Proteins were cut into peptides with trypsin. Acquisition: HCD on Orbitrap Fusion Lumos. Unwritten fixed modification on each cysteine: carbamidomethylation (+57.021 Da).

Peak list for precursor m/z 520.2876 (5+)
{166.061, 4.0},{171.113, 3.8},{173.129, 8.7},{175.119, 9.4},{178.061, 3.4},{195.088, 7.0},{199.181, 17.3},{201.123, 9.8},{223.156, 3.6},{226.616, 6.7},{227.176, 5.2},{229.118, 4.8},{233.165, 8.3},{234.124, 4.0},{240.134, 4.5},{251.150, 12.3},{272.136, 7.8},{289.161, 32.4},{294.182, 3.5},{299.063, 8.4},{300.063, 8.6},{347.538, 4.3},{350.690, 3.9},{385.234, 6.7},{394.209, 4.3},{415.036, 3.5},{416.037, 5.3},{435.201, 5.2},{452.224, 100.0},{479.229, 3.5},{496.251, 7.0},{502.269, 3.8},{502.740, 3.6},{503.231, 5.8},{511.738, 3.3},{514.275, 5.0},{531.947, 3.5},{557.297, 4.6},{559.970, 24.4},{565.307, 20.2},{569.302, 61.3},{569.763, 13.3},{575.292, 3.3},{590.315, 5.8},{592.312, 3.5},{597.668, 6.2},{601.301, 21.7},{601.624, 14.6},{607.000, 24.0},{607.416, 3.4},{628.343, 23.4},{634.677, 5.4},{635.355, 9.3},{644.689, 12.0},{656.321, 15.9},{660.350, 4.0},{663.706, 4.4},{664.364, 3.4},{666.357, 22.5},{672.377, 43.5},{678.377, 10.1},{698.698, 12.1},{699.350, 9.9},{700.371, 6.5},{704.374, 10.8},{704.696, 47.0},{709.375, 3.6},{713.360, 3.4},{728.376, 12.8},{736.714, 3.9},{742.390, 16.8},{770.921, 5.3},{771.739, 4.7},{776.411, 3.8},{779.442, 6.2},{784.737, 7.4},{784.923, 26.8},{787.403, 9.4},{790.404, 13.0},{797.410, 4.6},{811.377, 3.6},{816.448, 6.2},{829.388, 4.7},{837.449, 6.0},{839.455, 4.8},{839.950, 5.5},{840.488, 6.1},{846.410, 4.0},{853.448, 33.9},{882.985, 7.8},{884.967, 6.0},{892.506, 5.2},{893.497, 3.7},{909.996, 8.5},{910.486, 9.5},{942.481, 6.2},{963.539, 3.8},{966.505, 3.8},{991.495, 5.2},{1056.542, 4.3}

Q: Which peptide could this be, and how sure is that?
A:
* IHEYKRQLLNCLHIITLYNR (prob. 99%)

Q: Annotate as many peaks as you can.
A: 175.119 y1, 199.181 int. LL-CO, 223.156 a2, 226.616 y3^2, 227.176 int. LL, 251.150 b2, 272.136 b4^2, 289.161 y2, 435.201 y3-NH3, 452.224 y3, 565.307 y4, 569.302 b13^3, 607.000 b14^3, 644.689 b15^3, 666.357 y5, 678.377 b16^3, 700.371 y11-NH3^2, 728.376 b11^2, 776.411 b12-NH3^2, 779.442 y6, 784.923 b12^2, 853.448 b13^2, 909.996 b14^2

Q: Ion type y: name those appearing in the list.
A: y1, y2, y3, y4, y5 and y6.

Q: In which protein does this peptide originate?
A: Glycogen phosphorylase, muscle form (Pygm, Q9WUB3), residues 571 to 590; the same sequence is also encoded elsewhere (other genes: 1).